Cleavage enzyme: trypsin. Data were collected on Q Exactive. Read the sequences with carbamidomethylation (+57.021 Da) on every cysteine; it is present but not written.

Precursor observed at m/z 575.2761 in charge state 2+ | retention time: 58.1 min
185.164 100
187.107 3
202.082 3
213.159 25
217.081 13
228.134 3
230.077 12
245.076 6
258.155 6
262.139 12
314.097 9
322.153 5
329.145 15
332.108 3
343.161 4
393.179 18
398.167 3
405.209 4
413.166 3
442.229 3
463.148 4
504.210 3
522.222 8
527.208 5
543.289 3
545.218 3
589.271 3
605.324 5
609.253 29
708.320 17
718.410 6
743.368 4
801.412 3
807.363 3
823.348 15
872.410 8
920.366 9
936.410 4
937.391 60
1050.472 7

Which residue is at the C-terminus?
K, lysine.

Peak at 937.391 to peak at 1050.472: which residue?
Observed 113.081, residue mass 113.084, matched to leucine or isoleucine (L/I).

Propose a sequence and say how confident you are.
VINDVSEMDK, confident, 99%

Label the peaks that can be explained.
- a2, 185.164
- y8, 937.391
- y5, 609.253
- b2, 213.159
- y3, 393.179
- y6, 708.320
- y7, 823.348
- int NDV, 329.145
- int SE, 217.081
- int ND, 230.077
- y2, 262.139
- y8-NH3, 920.366
- y4, 522.222
- y9, 1050.472
- int SEMD, 463.148
- int IND, 343.161
- int IN, 228.134
- y4-H2O, 504.210
- b4, 442.229
- int VS, 187.107
- int ND-CO, 202.082
Probable co-eluting peptide: DESVLTVNSGK/2 at m/z 574.79, with b2 245.076, b3 332.108, y4 405.209, y6 605.324, y7 718.410